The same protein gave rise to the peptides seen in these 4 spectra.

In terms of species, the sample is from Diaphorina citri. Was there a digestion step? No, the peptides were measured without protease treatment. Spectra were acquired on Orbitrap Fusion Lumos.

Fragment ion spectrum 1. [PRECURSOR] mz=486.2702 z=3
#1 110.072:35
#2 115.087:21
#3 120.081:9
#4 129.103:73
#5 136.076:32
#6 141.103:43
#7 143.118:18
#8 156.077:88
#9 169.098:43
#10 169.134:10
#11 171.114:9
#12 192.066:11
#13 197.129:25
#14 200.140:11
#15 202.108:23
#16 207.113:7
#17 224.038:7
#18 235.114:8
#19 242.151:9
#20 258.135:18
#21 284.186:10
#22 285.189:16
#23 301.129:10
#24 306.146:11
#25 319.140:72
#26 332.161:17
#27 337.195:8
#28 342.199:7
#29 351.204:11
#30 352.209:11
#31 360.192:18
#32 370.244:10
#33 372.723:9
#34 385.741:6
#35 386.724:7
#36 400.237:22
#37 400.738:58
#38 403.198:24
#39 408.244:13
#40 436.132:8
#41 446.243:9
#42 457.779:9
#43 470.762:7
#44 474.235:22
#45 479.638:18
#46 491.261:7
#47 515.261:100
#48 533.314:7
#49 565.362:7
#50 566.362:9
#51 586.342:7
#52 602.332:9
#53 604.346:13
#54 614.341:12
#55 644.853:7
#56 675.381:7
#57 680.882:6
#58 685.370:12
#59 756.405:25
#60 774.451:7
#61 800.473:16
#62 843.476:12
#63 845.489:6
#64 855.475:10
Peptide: PAYAAKVAAVPVYH
Conf.: near certain
Fragment assignments: y4+ (515.261), y1+ (156.077), y2+ (319.140), a2+ (141.103), b2+ (169.098), H immonium (110.072), Y immonium (136.076), internal VP (197.129), y7+ (756.405), b4+ (403.198), b5+ (474.235), internal PVY (360.192), internal VA-CO (143.118), y4++ (258.135), b3+ (332.161), y6+ (685.370), b9+ (843.476), internal AK (200.140), internal AYA (306.146), b7++ (351.204), internal VP-CO (169.134), internal AAKV (370.244), y8+ (855.475), y2-H2O+ (301.129), a5+ (446.243), internal VAA (242.151), internal VA (171.114), b6+ (602.332), b7-H2O++ (342.199), b8++ (386.724), y12++ (644.853)

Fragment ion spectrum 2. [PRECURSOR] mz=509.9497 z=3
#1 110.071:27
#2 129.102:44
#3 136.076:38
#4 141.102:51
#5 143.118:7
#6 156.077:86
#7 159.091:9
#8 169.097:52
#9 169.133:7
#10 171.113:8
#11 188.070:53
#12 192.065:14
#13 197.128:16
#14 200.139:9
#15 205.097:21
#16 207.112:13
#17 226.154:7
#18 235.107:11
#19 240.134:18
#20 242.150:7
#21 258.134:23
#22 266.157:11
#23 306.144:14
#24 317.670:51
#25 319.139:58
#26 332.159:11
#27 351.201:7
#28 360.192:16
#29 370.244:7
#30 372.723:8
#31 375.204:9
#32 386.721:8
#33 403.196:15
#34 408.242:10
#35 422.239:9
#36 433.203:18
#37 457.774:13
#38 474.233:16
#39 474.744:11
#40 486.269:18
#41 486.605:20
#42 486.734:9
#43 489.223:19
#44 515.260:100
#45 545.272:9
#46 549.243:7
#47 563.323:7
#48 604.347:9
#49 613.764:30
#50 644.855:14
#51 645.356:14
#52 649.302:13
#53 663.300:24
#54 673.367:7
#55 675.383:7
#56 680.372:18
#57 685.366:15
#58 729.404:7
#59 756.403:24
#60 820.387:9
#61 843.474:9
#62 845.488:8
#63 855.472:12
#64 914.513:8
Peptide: APAYAAKVAAVPVYH
Conf.: near certain
Fragment assignments: y4+ (515.260), y1+ (156.077), y2+ (319.139), b2+ (169.097), a2+ (141.102), Y immonium (136.076), H immonium (110.071), y7+ (756.403), y4++ (258.134), y14+++ isotope (486.605), y14+++ (486.269), y13++ (680.372), b3+ (240.134), internal PVY (360.192), b5+ (474.233), internal VP (197.128), b4+ (403.196), y6+ (685.366), y12++ isotope (645.356), internal AYA (306.144), y12++ (644.855), internal AY-CO (207.112), y8+ (855.472), internal AY (235.107), internal PAY (332.159), b6+ (545.272), internal AK (200.139), b9++ (422.239), b9+ (843.474), a4+ (375.204), b10+ (914.513), b8++ (386.721), internal VA (171.113), internal AAKV (370.244), internal VP-CO (169.133), b7+ (673.367), internal VAA (242.150), internal VA-CO (143.118), y11++ (563.323)

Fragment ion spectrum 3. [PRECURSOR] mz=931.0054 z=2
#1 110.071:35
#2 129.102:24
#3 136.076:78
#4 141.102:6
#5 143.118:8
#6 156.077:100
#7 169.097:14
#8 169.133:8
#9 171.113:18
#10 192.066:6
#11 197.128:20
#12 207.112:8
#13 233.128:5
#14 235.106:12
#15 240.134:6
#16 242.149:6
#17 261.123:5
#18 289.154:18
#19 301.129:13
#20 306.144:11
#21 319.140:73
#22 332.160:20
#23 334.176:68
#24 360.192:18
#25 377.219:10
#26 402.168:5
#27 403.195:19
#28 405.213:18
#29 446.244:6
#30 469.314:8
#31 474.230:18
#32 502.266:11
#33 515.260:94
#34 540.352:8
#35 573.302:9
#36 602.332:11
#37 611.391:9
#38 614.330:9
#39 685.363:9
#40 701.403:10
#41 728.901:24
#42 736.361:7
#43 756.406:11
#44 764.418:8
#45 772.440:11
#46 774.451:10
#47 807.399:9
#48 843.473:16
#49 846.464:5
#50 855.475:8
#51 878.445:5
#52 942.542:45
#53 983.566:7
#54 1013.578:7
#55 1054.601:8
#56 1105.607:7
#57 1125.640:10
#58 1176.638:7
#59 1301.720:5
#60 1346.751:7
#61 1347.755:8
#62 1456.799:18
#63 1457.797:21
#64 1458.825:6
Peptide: VAYAPAYAAKVAAVPVYH
Conf.: near certain
Fragment assignments: y1+ (156.077), y4+ (515.260), Y immonium (136.076), y2+ (319.140), b3+ (334.176), H immonium (110.071), y14++ (728.901), y14+ isotope (1457.797), internal VP (197.128), internal YAP (332.160), internal AYAP (403.195), y14+ (1456.799), b2+ (171.113), internal PVY (360.192), b4+ (405.213), internal AP (169.097), y2-H2O+ (301.129), internal AY (235.106), b5+ (502.266), internal AYA (306.144), internal PAYAAK (602.332), y7+ (756.406), y11+ (1125.640), a4+ (377.219), b8+ (807.399), b6+ (573.302), y6+ (685.363), y5+ (614.330), internal AY-CO (207.112), a2+ (143.118), y15++ (764.418), b14+ isotope (1347.755), y10+ (1054.601), y8+ (855.475), internal VP-CO (169.133), b11+ (1105.607), y9+ (983.566), b14+ (1346.751), b12+ (1176.638), b7+ (736.361), internal APA (240.134), internal AP-CO (141.102), internal VAA (242.149), b9+ (878.445)

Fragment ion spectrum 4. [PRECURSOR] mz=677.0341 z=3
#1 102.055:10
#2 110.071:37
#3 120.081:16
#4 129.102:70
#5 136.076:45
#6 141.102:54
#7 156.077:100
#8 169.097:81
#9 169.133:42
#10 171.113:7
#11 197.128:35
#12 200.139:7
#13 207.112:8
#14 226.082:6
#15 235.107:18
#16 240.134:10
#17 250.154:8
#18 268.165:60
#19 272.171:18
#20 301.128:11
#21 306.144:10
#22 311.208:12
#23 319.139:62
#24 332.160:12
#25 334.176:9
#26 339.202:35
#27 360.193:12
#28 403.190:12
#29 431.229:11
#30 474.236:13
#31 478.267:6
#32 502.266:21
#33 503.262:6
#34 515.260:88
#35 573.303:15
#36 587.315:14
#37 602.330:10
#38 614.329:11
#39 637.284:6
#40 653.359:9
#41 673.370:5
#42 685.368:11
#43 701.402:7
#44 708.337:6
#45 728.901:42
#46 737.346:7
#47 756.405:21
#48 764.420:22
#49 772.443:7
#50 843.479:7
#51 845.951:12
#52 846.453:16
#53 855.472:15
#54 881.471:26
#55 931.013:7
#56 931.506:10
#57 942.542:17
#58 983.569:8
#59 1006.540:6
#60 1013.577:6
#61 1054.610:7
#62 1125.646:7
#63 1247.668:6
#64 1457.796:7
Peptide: APVAYAPAYAAKVAAVPVYH
Conf.: near certain
Fragment assignments: y1+ (156.077), y4+ (515.260), b2+ (169.097), y2+ (319.139), b3+ (268.165), a2+ (141.102), Y immonium (136.076), y14++ (728.901), internal PV-CO (169.133), H immonium (110.071), b4+ (339.202), internal PV (197.128), y17++ (881.471), y15++ (764.420), b5+ (502.266), y7+ (756.405), internal AY (235.107), y16++ isotope (846.453), b6+ (573.303), y8+ (855.472), internal PAYAA (474.236), y16++ (845.951), internal PVY (360.193), internal YAP (332.160), a4+ (311.208), y5+ (614.329), y6+ (685.368), y2-H2O+ (301.128), internal PVAY (431.229), internal APA (240.134), internal PAYAAK (602.330), internal AYA (306.144), internal VAY (334.176), y19+++ (653.359), y9+ (983.569), internal AY-CO (207.112), b3-H2O+ (250.154), internal VA (171.113), internal AK (200.139), y10+ (1054.610), y11+ (1125.646)

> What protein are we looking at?
Cuticle protein 7-like (LOC103519424, A0A1S3DIR9).

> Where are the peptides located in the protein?
APVAYAPAYAAKVAAVPVYH (174-193), VAYAPAYAAKVAAVPVYH (176-193), APAYAAKVAAVPVYH (179-193), PAYAAKVAAVPVYH (180-193).

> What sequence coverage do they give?
They account for 20 of the protein's 194 residues (10%).